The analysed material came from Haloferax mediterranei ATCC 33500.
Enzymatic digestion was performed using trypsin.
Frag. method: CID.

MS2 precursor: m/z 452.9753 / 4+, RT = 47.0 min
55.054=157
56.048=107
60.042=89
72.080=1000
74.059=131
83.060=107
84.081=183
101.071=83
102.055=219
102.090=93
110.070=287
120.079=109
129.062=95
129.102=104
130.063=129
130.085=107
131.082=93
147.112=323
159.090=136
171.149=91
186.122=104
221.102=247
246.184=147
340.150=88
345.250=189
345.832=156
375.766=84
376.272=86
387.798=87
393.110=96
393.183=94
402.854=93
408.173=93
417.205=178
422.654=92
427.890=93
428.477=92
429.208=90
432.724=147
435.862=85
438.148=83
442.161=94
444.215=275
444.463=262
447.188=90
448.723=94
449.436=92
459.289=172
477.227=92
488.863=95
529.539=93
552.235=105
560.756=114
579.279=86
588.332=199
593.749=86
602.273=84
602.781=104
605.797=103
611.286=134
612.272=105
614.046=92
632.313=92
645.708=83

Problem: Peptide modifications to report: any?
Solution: Yes (oxidation on M1).

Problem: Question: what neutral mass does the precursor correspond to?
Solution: Result 1807.872 Da; calc: (m/z − 1.00728) × 4.

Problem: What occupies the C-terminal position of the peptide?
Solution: K = lysine.

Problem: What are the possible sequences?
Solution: M[+15.9949]HDIVHWQGTENVVK [0.98]

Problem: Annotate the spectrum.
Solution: imm. V at 72.080, y1^2 at 74.059, imm. K-17 at 84.081, imm. Q at 101.071, imm. E at 102.055, imm. H at 110.070, y1-18 at 129.102, y1-17 at 130.085, y1 at 147.112, imm. W at 159.090, b2-64 at 221.102, y2 at 246.184, y3 at 345.250, precursor-17^4 at 448.723, y4 at 459.289, b9-17^2 at 552.235, b9^2 at 560.756, y5 at 588.332, b10-18^2 at 602.273, b10^2 at 611.286, b5 at 612.272

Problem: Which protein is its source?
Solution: Complex I NDUFA9 subunit family protein (HFX_2262, I3R6U0), residues 84 to 98.

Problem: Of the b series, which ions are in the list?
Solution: b5, b9 and b10.

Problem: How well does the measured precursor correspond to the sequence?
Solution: The m/z should be 452.9742 in theory, so the error is +2.5 ppm.

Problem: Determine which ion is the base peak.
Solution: The m/z 72.080 peak is imm. V, meaning the immonium ion of valine.